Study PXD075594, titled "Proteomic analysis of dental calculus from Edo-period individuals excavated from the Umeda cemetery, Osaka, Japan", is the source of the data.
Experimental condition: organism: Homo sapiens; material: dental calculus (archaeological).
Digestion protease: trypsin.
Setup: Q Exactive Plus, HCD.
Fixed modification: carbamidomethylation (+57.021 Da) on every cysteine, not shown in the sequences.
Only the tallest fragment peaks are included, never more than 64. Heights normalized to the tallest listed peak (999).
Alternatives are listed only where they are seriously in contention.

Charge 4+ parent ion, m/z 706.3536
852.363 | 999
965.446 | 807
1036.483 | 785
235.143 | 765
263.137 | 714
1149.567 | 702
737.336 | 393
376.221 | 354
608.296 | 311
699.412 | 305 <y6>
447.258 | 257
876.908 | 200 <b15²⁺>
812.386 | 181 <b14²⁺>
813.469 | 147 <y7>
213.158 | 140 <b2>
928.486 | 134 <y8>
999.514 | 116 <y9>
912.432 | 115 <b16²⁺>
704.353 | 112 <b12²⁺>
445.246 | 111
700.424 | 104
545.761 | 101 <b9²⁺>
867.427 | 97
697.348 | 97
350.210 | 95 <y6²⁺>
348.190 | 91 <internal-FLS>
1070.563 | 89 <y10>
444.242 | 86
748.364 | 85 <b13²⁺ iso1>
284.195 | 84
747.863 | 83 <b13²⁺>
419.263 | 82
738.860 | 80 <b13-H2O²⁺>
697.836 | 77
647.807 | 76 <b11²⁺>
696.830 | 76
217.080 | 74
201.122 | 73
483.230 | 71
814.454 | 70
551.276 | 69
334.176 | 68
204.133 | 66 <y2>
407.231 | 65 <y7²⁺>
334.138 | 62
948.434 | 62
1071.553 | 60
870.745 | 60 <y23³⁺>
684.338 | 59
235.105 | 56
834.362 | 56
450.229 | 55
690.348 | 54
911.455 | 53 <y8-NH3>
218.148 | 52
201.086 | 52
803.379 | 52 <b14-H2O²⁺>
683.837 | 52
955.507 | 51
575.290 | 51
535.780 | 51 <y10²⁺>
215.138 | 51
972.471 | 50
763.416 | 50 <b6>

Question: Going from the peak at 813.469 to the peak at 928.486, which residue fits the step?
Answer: The match is aspartate (D): gap 115.017, residue mass 115.027.

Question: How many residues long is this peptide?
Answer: 25 residues.

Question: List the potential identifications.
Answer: VLEQHRPDDGFLSEEAADNPERLGK 0.90

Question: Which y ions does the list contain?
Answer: y2, y6, y7, y8, y9, y10 and y23.